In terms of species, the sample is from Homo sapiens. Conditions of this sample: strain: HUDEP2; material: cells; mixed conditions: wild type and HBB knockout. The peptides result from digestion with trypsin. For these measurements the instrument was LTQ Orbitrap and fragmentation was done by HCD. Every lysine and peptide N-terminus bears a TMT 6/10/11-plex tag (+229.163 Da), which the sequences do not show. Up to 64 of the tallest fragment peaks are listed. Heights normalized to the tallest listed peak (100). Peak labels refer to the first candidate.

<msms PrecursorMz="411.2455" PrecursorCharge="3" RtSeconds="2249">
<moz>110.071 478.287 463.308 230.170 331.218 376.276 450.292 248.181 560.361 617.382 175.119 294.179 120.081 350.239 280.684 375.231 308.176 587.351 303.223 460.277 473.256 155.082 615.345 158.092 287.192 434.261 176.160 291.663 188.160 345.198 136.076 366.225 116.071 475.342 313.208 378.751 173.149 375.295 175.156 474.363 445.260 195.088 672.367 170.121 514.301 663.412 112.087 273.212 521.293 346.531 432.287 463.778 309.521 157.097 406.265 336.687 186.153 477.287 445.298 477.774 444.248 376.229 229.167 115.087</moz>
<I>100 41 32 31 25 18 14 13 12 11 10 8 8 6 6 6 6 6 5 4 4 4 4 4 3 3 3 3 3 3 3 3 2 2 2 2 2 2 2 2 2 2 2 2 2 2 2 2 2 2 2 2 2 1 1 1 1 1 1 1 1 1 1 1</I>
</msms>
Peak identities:
376.276 y1
463.308 y2
560.361 y3
280.684 y3++
617.382 y4
331.218 b1
478.287 b2
615.345 b3
308.176 b3++
672.367 b4
336.687 b4++
445.298 y2-H2O
460.277 b2-H2O
303.223 a1
450.292 a2
587.351 a3
155.082 GP internal
195.088 HG internal
110.071 imm(H)
120.081 imm(F)
230.170 tag ion
Assignment: TFHGPSK
Match confidence: almost certain, 99%
Calculated mass: 1230.7127 Da
Cleavages seen: 6 of 6
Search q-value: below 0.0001
Protein match: DNA excision repair protein ERCC-6-like (ERCC6L, Q2NKX8)
Measured neutral mass: 1230.715 Da
Residues whose order the peaks leave open: none